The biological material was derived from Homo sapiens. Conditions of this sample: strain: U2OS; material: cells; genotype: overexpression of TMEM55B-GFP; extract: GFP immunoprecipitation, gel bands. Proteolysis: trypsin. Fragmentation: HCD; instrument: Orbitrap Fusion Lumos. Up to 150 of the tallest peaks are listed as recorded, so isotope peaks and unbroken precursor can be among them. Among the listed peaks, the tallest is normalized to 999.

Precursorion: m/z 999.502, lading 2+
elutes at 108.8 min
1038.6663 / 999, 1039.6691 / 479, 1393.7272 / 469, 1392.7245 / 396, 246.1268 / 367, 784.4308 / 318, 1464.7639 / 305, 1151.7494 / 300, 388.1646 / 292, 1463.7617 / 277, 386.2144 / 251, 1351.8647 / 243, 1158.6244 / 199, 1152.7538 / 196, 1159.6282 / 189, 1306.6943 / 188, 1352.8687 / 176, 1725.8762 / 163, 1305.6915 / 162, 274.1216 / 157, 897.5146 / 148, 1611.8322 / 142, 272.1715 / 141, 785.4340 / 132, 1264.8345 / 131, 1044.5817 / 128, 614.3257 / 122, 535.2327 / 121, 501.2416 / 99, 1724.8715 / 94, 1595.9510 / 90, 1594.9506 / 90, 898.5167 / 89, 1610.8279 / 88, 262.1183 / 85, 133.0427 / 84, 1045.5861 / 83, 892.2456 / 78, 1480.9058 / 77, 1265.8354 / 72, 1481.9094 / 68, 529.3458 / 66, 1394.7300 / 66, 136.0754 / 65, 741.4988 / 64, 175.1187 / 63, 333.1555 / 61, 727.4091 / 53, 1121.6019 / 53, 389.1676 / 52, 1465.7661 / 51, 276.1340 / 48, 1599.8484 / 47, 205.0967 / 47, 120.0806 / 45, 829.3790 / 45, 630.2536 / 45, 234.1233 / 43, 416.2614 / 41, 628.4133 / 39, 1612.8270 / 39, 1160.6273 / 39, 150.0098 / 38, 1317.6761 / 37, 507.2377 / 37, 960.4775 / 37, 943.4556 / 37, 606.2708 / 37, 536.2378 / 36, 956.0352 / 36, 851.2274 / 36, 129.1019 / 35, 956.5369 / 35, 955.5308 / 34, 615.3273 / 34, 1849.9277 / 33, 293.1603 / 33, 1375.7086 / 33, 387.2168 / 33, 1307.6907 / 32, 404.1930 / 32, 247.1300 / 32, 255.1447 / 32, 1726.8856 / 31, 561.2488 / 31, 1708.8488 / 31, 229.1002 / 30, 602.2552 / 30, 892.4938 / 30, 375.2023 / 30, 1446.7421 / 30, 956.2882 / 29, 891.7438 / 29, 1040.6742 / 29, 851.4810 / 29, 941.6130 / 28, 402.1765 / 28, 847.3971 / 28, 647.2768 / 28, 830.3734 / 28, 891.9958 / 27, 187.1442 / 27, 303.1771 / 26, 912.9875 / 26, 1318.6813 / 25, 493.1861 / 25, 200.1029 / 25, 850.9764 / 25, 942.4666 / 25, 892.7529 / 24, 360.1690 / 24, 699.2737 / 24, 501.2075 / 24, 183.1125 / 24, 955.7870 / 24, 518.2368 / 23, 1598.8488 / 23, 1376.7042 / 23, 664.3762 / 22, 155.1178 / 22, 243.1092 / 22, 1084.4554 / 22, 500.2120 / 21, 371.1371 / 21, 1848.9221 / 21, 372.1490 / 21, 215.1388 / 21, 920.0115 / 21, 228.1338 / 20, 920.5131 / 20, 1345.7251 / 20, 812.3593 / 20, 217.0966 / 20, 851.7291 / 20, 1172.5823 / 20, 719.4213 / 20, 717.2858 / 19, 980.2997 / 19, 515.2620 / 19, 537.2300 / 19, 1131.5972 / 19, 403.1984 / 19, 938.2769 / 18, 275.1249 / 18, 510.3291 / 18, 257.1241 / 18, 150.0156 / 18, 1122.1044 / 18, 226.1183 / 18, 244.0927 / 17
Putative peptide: C(+57.02)INFASFNFLGLLDNPR (0.99)
Mods: carbamidomethylation on C1
Calculated mass: 1996.9829 Da
Intensity explained: 54%
Bonds covered: 15 of 16
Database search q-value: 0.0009
Protein: Serine palmitoyltransferase 1 (SPTLC1, O15269)
Measured neutral mass: 1996.989 Da
Order taken from the database: C1-I2
Peaks accounted for:
mz,ion
175.12,y1 +R
272.17,y2 +P
386.21,y3 +N
501.24,y4 +D
614.33,y5 +L
727.41,y6 +L
784.43,y7 +G
897.51,y8 +L
1044.58,y9 +F
1158.62,y10 +N
1305.69,y11 +F
1392.72,y12 +S
1463.76,y13 +A
1610.83,y14 +F
1724.87,y15 +N
274.12,b2 +C(+57.02)I
388.16,b3 +N
535.23,b4 +F
606.27,b5 +A
255.14,y2-17
1375.71,y12-17
1446.74,y13-17
371.14,b3-17
1084.46,b9-17
133.04,a1
246.13,a2
360.17,a3
507.24,a4
228.13,IN internal
234.12,NF-28 internal
262.12,NF internal
333.16,NFA internal
375.20,INF internal
120.08,F immonium
247.13,a2 13C
275.12,b2 13C
387.22,y3 13C
389.17,b3 13C
536.24,b4 13C
615.33,y5 13C
785.43,y7 13C
898.52,y8 13C
1045.59,y9 13C
1159.63,y10 13C
1160.63,y10 13C2
1306.69,y11 13C
1307.69,y11 13C2
1376.70,y12-17 13C
1393.73,y12 13C
1394.73,y12 13C2
1464.76,y13 13C
1465.77,y13 13C2
1611.83,y14 13C
1612.83,y14 13C2
1725.88,y15 13C
1726.89,y15 13C2